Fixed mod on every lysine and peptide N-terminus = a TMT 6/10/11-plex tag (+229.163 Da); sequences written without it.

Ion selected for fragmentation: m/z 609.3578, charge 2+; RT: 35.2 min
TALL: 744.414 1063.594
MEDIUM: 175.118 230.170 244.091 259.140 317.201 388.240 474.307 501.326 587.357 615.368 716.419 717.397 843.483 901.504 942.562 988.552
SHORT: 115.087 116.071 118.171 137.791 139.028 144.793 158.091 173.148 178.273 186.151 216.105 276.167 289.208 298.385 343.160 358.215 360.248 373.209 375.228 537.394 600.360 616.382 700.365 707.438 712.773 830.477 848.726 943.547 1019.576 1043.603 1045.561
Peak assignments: 175.12 is y1 +R, 276.17 is y2 +T, 474.31 is y4 +VV, 717.40 is y6 +NE, 830.48 is y7 +I, 901.50 is y8 +A, 317.20 is b1 +S, 388.24 is b2 +A, 501.33 is b3 +I, 615.37 is b4 +N, 744.41 is b5 +E, 843.48 is b6 +V, 942.56 is b7 +V, 1043.60 is b8 +T, 158.09 is y1-NH3, 259.14 is y2-NH3, 358.22 is y3-NH3, 700.37 is y6-NH3, 289.21 is a1, 360.25 is a2, 716.42 is a5, 600.36 is parent-H2O^2+, 343.16 is int NEV, 230.17 is cleaved tag
Peptide matches:
1) SAINEVVTR (confidence 99%)
Theoretical neutral mass: 1216.6978 Da
Explained intensity: 64%
Backbone bonds with an ion: 8 of 8
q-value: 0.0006
Stretches of unproven order: none

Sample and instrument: The study's record names Homo sapiens and Rattus norvegicus. Proteolysis was carried out with Arg-C. Instrument: Orbitrap Fusion Lumos (fragmentation by HCD).